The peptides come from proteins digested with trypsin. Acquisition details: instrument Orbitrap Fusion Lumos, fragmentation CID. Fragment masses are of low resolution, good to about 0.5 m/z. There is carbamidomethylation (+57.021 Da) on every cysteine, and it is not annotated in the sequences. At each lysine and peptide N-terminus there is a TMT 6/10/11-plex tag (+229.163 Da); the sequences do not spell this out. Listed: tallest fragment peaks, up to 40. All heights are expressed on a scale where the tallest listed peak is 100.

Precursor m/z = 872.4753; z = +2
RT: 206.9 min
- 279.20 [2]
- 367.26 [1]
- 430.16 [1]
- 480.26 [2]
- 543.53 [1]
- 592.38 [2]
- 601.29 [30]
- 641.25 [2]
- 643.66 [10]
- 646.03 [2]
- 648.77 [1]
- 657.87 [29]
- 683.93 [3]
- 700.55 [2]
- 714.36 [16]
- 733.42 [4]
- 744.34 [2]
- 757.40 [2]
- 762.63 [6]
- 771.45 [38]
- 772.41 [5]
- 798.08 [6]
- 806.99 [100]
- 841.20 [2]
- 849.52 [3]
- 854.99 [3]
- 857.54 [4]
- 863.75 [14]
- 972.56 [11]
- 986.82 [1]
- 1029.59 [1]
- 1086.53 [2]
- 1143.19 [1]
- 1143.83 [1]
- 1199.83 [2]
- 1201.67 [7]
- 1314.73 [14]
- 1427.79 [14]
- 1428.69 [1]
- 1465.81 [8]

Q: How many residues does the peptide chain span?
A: Residue count: 14.

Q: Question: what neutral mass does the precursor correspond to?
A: From (m/z − 1.00728) × 2 we get 1742.936 Da.

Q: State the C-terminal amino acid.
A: Leucine or isoleucine, L/I.

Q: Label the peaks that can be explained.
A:
| m/z | ion |
|---|---|
| 367.26 | b1 +H |
| 744.34 | b4 +LYT |
| 857.54 | b5 +L |
| 972.56 | b6 +D |
| 1029.59 | b7 +G |
| 1201.67 | b9 +GD |
| 601.29 | b9++ |
| 1314.73 | b10 +I |
| 657.87 | b10++ |
| 1427.79 | b11 +I |
| 714.36 | b11++ |
| 771.45 | b12++ +N |
| 806.99 | b13++ +A |
| 798.08 | b13-H2O++ |
| 863.75 | parent-H2O++ |
| 1428.69 | b11 isotope |

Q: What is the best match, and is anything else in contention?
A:
1. HLYTLDGGDIINAL - very high, 99%

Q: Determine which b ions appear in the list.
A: b1, b4, b5, b6, b7, b9, b10, b11, b12 and b13.